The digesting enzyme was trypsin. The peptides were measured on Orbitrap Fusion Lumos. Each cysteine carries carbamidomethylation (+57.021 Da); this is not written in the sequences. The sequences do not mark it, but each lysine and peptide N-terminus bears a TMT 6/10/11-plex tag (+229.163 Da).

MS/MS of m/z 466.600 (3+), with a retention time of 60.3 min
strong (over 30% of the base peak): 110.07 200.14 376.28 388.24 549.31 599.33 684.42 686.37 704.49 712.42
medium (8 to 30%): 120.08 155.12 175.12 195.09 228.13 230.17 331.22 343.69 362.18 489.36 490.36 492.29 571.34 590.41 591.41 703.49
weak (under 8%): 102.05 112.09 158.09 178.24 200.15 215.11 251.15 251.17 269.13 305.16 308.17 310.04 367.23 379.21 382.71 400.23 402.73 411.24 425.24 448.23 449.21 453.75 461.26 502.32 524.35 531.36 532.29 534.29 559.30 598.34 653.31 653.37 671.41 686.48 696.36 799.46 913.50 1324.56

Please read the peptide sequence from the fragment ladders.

The 3+ precursor ion, m/z 466.600, has neutral mass 1396.778 Da.

Beginning at water plus a proton (19.018), read the y ions from the C-terminus:
y1 175.12: +156.10 = R
y3 379.21: +204.09 = tentatively F + G, order unknown
y4 492.29: +113.08 = L/I
y5 549.31: +57.02 = G
y6 686.37: +137.06 = H
y7 799.46: +113.09 = L/I
y8 913.50: +114.04 = N
Gap from the last y ion to MH+: 484.29 = residues left unassigned

Starting from a proton (1.007), the b series reads from the N-terminus:
b1 331.22: +330.21 = T with the terminal +229.16
b2 388.24: +57.02 = G
b4 599.33: +211.09 = tentatively N + P, order unknown
b5 712.42: +113.09 = L/I

Between the cleavages of b 388.24 and y 913.50, by the precursor mass: 97.05 = P

Together the steps give TGPNLHGL[204.09 Da]R, with each open stretch written as its mass. L is written for L/I.

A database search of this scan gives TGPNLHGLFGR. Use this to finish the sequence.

204.09: FG, 204.090 by calculation
Peptide mass: 1396.778 Da (calculated).

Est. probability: 0.99
Marked peaks:
110.07 imm H
112.09 imm R-NH3
120.08 imm F
158.09 y1-NH3+
175.12 y1+
195.09 int HG
200.14 int NL-CO
215.11 y2-NH3+
228.13 int NL
230.17 cleaved tag
251.15 int LH
269.13 int GPN
308.17 int LHG
331.22 b1+
343.69 y6++
362.18 y3-NH3+
379.21 y3+
388.24 b2+
400.23 y7++
425.24 b6++
453.75 b7++
492.29 y4+
532.29 y5-NH3+
534.29 y10++
549.31 y5+
571.34 a4+
599.33 b4+
684.42 a5+
686.37 y6+
712.42 b5+
799.46 y7+
913.50 y8+